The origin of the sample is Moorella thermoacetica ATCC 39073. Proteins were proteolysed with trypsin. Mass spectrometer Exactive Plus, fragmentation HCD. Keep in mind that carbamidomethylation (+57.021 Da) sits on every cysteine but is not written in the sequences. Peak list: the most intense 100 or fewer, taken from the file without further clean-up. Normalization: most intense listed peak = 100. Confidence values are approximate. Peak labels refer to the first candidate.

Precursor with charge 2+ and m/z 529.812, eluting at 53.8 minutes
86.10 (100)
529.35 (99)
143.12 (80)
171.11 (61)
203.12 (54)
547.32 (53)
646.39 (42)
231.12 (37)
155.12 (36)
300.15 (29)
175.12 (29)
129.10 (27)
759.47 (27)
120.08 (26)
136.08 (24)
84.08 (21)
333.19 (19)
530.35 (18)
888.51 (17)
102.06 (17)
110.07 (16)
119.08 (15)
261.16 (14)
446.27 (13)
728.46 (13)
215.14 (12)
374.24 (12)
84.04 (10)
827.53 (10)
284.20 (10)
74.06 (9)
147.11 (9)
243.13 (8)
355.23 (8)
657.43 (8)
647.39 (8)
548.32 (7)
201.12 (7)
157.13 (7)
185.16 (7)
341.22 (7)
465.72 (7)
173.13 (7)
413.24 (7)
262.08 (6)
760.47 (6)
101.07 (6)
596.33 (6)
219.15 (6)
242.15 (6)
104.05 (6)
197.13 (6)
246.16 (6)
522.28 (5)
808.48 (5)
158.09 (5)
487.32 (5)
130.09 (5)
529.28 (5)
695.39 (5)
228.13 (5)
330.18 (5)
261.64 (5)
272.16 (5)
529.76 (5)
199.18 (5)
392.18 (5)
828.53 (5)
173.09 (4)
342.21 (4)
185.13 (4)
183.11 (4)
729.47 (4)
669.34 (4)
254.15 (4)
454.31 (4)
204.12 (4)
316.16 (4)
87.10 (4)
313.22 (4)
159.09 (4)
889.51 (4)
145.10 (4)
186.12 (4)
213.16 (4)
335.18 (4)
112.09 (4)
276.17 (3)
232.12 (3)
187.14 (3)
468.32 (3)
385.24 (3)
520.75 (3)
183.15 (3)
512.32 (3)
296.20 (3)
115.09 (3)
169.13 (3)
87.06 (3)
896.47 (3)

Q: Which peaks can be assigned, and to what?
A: y1 +R at 175.12; y2 +T at 276.17; y3 +G at 333.19; y4 +L at 446.27; y5 +T at 547.32; y6 +V at 646.39; y7 +L at 759.47; y8 +E at 888.51; b2 +GL at 171.11; b3 +E at 300.15; b4 +L at 413.24; y1-NH3 at 158.09; y3-NH3 at 316.16; a2 at 143.12; a3 at 272.16; a4 at 385.24; int. VT-CO at 173.13; int. VT-H2O at 183.11; int. LV-CO at 185.16; int. TL-CO at 187.14; int. TL-H2O at 197.13; int. VT at 201.12; int. LV at 213.16; int. TL at 215.14; int. LE at 243.13; immonium T at 74.06; immonium E-H2O at 84.04; immonium L/I at 86.10; immonium E at 102.06; immonium R-NH3 at 112.09; immonium L/I isotope at 87.10; y5 isotope at 548.32; y6 isotope at 647.39; y7 isotope at 760.47; y8 isotope at 889.51

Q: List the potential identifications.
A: GLELVTLGTR, high, 99%

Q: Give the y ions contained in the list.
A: y1, y2, y3, y4, y5, y6, y7 and y8.